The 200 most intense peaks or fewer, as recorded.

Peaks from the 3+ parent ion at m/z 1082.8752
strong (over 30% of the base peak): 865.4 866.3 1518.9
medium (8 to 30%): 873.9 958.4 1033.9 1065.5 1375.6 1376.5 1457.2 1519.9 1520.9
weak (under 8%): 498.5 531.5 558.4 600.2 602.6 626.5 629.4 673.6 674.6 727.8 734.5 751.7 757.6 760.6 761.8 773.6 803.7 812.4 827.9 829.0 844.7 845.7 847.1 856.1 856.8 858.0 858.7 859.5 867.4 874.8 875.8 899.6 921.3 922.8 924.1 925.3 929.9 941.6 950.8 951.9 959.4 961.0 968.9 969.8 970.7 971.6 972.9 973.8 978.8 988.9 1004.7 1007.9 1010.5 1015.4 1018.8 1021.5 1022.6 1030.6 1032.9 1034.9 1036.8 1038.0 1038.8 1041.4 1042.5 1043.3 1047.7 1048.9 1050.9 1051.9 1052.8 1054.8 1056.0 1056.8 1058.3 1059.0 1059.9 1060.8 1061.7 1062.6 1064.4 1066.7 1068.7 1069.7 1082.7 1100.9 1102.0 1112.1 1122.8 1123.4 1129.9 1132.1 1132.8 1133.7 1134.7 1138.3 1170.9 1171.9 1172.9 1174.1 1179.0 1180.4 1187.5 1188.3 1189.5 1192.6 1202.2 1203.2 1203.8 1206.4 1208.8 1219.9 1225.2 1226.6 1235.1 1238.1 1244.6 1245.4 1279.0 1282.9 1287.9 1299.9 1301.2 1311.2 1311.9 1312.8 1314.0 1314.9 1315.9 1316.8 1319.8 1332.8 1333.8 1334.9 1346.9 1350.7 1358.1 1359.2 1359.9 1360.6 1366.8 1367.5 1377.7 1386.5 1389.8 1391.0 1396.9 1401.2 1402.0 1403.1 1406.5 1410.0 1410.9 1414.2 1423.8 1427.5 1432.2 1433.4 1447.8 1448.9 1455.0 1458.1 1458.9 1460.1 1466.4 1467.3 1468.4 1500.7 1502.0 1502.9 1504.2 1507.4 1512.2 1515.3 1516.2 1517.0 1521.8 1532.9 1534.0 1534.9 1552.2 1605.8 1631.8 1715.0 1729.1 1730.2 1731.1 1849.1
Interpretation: ANQAIQM[Oxidation]AC[Carbamidomethyl]QSLGEPGC[Propionamide]TQAQVLSAATIVAK
Reliability: 70%
Close rivals: none of these, 30%
Measured neutral mass: 3245.604 Da
Peak identities:
- 865.4: y17²⁺
- 1518.9: b14
- 1519.9: b14 M+1
- 958.4: y19²⁺
- 1375.6: y26²⁺
- 873.9: y9
- 1332.8: b12
- 844.7: b8
- 874.8: y9 M+1
- 1058.3: y21²⁺
- 760.6: y8
- 1171.9: y12
- 1333.8: b12 M+1
- 929.9: y18²⁺
- 1100.9: y11
- 972.9: y10
- 498.5: b5
- 1132.8: b10
- 602.6: y6
- 1172.9: y12 M+1
- 531.5: y5
- 1389.8: b13
- 1004.7: b9
- 673.6: y7
- 1729.1: y17
- 1133.7: b10 M+1
- 1299.9: y13
- 845.7: b8 M+1
- 973.8: y10 M+1
- 1102.0: y11 M+1

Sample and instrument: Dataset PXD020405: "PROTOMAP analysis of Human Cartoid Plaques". The sample under study is from Homo sapiens. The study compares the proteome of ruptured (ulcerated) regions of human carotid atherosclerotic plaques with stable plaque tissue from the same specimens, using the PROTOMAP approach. Sample conditions: material: carotid atherosclerotic plaque tissue; clinical group: carotid atherosclerosis; method: SDS-PAGE in-gel tryptic digest, label-free LC-MS/MS; fraction: gel band 2. The proteins underwent trypsin digestion. Precursors were fragmented using CID. The fragment scans are low resolution (about ±0.5 m/z).